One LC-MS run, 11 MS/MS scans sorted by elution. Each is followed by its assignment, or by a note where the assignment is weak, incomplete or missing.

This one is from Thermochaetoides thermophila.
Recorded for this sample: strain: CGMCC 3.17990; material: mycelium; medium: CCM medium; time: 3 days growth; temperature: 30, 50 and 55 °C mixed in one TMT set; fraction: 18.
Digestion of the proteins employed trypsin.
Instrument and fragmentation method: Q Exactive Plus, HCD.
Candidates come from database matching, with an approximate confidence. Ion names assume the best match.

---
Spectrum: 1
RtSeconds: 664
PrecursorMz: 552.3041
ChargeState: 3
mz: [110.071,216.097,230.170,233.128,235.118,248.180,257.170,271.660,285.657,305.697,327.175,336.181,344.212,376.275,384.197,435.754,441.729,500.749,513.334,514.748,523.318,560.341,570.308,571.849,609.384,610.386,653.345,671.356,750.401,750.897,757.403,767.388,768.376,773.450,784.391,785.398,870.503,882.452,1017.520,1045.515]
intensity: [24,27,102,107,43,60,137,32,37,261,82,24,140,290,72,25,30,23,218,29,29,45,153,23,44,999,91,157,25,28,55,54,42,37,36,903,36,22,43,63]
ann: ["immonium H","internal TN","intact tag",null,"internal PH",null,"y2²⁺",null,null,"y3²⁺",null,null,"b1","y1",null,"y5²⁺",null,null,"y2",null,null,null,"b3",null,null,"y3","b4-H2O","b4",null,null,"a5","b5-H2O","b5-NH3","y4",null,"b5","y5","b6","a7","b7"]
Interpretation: [+229.1629]-NPETNPYPHK[+229.1629] [confident]

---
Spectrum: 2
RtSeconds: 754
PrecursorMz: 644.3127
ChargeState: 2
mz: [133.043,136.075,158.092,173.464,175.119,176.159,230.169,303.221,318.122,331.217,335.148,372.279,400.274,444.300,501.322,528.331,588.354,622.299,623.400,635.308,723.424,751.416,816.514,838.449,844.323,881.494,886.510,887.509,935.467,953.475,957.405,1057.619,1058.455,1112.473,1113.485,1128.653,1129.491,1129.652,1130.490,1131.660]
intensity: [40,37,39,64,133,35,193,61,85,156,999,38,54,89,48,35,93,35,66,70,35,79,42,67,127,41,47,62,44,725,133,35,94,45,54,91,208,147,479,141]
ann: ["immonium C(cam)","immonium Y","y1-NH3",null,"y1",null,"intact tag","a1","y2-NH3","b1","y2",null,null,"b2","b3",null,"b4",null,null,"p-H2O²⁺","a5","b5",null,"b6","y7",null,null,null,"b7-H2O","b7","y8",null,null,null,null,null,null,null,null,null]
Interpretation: [+229.1629]-TIGSYSDC[+57.0215]R [confident]

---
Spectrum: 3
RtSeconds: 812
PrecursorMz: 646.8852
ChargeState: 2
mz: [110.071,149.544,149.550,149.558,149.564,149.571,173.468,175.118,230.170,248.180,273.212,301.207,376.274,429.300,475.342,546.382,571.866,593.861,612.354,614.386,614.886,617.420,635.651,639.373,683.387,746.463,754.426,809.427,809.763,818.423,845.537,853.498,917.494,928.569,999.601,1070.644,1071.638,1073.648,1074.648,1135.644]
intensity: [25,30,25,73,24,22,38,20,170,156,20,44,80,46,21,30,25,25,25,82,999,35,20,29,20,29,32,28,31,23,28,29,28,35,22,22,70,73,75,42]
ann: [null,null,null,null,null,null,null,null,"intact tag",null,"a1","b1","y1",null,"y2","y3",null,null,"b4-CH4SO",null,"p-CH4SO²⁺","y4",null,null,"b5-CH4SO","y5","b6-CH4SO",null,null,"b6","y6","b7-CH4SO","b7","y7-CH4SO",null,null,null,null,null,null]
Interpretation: [+229.1629]-AM[+15.9949]VEAAVK[+229.1629] [fairly confident]

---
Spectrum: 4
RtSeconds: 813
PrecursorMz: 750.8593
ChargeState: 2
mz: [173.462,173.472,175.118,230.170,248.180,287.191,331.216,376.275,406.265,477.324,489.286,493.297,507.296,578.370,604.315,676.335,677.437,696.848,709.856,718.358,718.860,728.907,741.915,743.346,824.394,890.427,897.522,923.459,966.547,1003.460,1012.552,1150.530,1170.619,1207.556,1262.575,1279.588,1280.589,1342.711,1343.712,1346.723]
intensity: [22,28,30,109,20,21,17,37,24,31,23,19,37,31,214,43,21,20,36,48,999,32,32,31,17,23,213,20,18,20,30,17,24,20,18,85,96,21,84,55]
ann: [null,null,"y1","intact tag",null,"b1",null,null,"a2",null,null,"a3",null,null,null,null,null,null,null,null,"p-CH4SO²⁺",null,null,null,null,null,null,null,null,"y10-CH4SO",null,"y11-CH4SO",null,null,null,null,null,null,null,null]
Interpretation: [+229.1629]-GFSM[+15.9949]QTGPSGMR [tentative]; or [+229.1629]-GFSMQTGPSGM[+15.9949]R [doubtful]

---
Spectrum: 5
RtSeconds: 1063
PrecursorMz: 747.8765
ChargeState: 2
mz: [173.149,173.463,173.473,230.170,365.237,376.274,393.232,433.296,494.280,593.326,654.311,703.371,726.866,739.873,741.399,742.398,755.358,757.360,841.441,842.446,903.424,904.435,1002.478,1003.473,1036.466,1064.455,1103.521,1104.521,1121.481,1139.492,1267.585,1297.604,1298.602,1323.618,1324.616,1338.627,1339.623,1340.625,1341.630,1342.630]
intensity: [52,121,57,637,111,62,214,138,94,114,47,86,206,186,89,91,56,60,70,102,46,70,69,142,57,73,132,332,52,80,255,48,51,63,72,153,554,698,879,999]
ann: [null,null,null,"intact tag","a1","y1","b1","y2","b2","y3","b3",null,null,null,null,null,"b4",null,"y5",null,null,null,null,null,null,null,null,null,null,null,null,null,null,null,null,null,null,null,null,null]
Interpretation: [+229.1629]-YTC[+57.0215]TFC[+57.0215]GK[+229.1629] [fairly confident]

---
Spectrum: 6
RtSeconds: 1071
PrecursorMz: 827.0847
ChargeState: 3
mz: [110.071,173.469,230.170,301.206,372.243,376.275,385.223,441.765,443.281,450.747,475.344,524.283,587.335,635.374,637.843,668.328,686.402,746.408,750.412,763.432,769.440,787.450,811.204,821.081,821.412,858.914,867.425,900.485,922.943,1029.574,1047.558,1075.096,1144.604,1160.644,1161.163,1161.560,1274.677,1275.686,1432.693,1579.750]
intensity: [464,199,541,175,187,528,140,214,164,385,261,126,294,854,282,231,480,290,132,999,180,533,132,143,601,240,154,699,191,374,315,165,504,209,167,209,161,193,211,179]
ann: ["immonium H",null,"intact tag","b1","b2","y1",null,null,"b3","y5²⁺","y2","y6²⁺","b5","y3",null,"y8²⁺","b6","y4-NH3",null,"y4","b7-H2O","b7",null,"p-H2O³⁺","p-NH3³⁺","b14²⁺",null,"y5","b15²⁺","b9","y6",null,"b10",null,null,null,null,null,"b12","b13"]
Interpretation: [+229.1629]-AAAGSVTLEDC[+57.0215]QFHQC[+57.0215]VK[+229.1629] [confident]

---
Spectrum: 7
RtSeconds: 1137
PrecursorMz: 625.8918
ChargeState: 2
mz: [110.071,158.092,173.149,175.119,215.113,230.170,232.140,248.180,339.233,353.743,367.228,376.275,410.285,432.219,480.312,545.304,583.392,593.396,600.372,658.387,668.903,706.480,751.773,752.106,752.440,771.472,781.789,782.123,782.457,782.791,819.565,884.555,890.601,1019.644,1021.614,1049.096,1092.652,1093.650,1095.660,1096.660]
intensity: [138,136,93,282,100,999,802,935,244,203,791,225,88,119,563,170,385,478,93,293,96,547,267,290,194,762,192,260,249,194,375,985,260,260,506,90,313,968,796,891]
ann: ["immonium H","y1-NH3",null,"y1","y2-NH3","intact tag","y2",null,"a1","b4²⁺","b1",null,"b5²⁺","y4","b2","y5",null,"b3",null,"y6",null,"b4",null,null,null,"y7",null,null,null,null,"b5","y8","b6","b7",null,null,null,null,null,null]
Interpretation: [+229.1629]-HIILLAEGR [confident]

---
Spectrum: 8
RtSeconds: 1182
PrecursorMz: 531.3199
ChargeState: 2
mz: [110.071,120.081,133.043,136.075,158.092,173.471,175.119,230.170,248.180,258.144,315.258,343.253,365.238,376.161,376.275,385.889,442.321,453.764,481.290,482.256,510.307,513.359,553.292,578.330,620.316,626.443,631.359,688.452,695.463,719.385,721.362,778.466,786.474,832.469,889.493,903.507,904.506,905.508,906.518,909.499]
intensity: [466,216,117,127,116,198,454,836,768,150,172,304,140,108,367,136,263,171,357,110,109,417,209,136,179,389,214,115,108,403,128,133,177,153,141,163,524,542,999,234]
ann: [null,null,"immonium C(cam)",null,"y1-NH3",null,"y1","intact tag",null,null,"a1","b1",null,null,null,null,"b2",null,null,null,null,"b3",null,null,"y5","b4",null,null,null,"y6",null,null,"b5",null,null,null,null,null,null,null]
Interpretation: [+229.1629]-LVALC[+57.0215]TR [confident]

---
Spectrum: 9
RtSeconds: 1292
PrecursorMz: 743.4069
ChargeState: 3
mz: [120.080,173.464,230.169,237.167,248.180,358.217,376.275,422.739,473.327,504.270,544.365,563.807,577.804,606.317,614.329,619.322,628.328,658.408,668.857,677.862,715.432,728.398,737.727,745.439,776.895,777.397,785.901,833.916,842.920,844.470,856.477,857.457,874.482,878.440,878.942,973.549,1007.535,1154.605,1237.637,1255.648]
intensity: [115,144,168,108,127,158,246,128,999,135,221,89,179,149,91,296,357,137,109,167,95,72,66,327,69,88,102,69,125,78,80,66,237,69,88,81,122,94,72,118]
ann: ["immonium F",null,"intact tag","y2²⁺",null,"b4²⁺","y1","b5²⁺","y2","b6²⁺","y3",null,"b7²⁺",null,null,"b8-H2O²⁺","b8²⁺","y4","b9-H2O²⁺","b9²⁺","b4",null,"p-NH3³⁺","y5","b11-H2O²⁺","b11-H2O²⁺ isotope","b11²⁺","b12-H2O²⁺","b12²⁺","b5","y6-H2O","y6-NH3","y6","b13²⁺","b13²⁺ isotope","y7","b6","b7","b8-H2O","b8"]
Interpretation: [+229.1629]-RLTDEYFTVESNAPK[+229.1629] [fairly confident]

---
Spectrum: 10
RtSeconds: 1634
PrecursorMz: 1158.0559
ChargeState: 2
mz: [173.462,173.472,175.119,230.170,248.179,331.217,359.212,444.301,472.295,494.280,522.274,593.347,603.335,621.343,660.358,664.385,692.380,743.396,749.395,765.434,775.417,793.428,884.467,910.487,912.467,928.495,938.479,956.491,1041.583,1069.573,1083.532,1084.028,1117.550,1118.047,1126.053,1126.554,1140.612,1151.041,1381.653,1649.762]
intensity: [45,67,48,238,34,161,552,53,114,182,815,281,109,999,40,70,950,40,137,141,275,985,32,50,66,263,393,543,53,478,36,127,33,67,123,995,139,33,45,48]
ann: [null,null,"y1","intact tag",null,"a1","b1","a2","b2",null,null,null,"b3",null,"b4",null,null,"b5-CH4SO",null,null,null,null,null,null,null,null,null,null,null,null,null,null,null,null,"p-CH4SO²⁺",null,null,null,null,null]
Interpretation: [+229.1629]-ELMGM[+15.9949]QGELC[+57.0215]AQEFGLTR [fairly confident]

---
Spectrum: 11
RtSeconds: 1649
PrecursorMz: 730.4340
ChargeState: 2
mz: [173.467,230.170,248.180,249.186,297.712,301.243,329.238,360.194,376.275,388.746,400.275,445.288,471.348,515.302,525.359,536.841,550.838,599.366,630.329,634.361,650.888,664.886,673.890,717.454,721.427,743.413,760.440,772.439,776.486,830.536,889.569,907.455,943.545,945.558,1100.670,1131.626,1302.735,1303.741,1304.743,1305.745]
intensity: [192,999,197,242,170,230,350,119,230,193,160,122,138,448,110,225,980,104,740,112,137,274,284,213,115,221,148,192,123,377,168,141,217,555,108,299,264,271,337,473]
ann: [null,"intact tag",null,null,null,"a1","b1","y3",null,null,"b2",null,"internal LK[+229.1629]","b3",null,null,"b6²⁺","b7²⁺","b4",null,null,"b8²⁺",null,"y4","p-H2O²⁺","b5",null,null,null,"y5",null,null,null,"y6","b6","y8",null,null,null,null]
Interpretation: [+229.1629]-VADDLK[+229.1629]PML [confident]